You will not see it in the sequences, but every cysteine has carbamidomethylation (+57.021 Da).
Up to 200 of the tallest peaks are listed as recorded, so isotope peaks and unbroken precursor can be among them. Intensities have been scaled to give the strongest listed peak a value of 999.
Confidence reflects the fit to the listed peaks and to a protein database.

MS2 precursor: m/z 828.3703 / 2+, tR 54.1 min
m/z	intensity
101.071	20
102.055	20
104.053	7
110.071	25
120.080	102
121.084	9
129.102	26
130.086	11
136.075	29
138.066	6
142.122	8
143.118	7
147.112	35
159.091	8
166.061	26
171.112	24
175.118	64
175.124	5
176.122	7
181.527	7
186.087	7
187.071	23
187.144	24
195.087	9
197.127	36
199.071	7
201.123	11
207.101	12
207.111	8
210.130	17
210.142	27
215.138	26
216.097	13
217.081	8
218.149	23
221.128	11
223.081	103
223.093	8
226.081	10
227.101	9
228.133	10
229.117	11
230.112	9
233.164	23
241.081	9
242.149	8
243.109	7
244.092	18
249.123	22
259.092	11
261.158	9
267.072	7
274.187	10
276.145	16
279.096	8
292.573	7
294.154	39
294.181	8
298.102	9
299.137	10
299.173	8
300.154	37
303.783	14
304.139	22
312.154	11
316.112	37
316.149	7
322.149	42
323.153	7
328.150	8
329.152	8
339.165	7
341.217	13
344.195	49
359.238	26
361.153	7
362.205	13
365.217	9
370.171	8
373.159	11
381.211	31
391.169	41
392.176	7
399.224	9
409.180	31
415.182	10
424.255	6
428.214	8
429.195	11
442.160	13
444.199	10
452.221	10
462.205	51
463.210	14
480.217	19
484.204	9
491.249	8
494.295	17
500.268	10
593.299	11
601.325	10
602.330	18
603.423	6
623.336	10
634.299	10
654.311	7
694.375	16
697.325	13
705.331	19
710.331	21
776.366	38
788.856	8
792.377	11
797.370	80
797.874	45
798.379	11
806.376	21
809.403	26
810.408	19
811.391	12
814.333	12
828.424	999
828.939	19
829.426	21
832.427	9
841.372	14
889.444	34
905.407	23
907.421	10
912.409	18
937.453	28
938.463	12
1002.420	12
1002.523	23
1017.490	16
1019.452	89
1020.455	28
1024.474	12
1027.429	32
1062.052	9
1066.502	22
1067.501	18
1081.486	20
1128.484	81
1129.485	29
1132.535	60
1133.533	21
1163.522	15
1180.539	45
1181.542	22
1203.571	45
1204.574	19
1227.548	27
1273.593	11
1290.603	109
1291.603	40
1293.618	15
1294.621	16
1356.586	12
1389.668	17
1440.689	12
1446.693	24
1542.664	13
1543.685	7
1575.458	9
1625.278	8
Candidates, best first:
  IGQ(+0.98)EVTDAMTEDAFK (98%)
Mods: deamidation on Q3 | Molecular formula: C70H110N16O28S | Precursor mass error: -8.2 ppm | Explained intensity: 16% | Bonds covered: 12 of 14 | Neutral mass: 1654.726 Da | Stretches of unproven order: T10-D12
Interpreted peaks: 102.055 Imm-E | 104.053 Imm-M | 120.080 Imm-F | 121.084 Imm-F M+1 | 129.102 y1-H2O | 130.086 y1-NH3 | 143.118 a2 | 147.112 y1 | 171.112 b2 | 294.181 y2 | 298.102 int GQ(+0.98)E-H2O | 300.154 b3 | 316.112 int GQ(+0.98)E | 316.149 int VTD | 365.217 y3 | 415.182 int GQ(+0.98)EV | 429.195 b4 | 710.331 y6 | 797.370 b8-H2O | 798.379 b8-H2O M+1 | 841.372 y7 | 912.409 y8 | 1027.429 y9 | 1128.484 y10 | 1129.485 y10 M+1 | 1227.548 y11 | 1356.586 y12 | 1542.664 y14

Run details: Derived from Actinia fragacea. Experimental condition: extract: SDT buffer protein extract, trypsin digest. The digesting enzyme was trypsin. These are HCD spectra acquired on Q Exactive HF.